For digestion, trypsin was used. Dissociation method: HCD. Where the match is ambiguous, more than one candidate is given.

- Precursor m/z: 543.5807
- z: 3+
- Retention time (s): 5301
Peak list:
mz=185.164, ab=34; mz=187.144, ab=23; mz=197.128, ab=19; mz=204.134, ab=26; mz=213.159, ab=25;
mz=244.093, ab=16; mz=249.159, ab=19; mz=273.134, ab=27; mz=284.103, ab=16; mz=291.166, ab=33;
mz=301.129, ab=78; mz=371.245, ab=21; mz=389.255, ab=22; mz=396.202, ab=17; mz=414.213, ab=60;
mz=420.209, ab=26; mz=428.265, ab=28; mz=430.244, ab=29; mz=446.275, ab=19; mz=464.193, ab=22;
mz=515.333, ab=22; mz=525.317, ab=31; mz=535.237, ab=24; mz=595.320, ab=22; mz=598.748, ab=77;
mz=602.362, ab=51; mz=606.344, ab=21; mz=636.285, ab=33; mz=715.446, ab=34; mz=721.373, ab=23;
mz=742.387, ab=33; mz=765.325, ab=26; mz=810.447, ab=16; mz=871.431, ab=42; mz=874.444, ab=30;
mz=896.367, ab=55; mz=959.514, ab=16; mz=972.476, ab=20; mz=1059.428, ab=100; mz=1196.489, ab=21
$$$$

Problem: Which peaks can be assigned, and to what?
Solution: {"y2": 204.134, "y3": 291.166, "y4": 420.209, "y5": 535.237, "y6": 636.285, "y7": 765.325, "y8": 896.367, "y9": 1059.428, "y10": 1196.489, "y10++": 598.748, "internal LYH": 414.213, "internal YHY": 464.193}

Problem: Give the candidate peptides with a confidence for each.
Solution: GVLYHYMETDESGK
Assignment confidence: confident
Next best: n/a

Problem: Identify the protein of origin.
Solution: Hydrogenase/sulfur reductase, alpha subunit (hydA, Q8KB95), residues 353 to 366.

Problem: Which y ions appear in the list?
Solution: y2, y3, y4, y5, y6, y7, y8, y9 and y10.

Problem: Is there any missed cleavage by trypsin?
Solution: No.